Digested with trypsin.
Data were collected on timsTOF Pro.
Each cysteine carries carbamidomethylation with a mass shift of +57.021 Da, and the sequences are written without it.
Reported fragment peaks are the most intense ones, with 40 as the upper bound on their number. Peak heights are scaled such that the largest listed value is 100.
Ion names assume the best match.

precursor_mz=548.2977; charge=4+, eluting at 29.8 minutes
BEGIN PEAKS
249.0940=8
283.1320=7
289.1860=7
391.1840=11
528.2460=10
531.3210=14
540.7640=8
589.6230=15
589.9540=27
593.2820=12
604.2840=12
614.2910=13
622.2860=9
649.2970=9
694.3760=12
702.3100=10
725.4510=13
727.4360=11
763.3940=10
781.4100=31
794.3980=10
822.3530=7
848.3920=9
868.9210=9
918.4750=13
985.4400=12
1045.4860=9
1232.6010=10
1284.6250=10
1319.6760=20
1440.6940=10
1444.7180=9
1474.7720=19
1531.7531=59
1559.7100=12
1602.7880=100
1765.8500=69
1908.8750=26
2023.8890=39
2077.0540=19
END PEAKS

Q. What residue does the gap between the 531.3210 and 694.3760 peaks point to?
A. Between the peaks lies a gap of 163.0550, matching tyrosine (Y), for which the residue mass is 163.0633.

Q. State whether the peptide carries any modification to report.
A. Negative.

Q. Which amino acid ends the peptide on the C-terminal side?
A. K, lysine.

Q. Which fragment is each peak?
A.
289.19: y3 +AAK
531.32: y5 +IE
694.38: y6 +Y
781.41: y7 +S
918.48: y8 +H
1232.60: y11 +DAQ
1531.75: y14 +GNK
1602.79: y15 +A
1765.85: y16 +Y
2077.05: y19 +VVL
763.39: y7-H2O

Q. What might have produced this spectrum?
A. LVVLYAGNKDAQHSYIEAAK
Assignment confidence: firm
Other candidates: n/a

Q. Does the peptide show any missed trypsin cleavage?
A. 1; cleavage was missed after K9.

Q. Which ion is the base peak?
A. The peak at m/z 1602.7880 comes from y15, that is, the last 15 residues (AGNKDAQHSYIEAAK), charge 1+.

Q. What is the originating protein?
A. Molecular chaperone HtpG (SAMN05444388_103243, A0A1M5KWR6), residues 432 to 451.